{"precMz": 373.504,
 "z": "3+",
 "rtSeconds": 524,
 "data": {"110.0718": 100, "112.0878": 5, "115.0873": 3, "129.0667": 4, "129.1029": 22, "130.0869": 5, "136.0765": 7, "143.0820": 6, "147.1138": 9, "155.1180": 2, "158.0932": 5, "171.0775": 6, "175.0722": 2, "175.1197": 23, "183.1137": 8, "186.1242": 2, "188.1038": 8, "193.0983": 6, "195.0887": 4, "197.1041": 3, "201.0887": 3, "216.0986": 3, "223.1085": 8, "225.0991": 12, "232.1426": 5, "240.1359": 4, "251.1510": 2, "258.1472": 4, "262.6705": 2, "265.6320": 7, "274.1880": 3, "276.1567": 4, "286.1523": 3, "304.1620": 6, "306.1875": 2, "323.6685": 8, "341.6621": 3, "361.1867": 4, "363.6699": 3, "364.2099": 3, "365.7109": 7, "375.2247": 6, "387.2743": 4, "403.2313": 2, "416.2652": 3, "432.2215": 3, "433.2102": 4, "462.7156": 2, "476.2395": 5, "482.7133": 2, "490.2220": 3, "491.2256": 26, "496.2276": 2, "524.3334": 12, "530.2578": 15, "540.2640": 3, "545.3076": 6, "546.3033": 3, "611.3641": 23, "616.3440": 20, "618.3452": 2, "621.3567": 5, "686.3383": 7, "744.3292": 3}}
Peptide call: HGYN(deam)REEGR
Conf.: 99%
Modified residues: deamidation on N4
Calculated mass: 1117.4901 Da
Intensity explained: 40%
Bonds covered: 6 of 8
Residues whose order the peaks leave open: Y3-N4, R5-E6
What each peak is:
immonium H	110.0718
immonium R-NH3	112.0878
immonium Y	136.0765
y1-NH3	158.0932
y1	175.1197
b2	195.0887
y2	232.1426
y5 2+	323.6685
y3	361.1867
y7 2+	462.7156
y8-NH3 2+	482.7133
y8 2+	491.2256
y6-NH3	744.3292

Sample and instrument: Proteins were proteolysed with trypsin. Spectra were acquired by HCD fragmentation.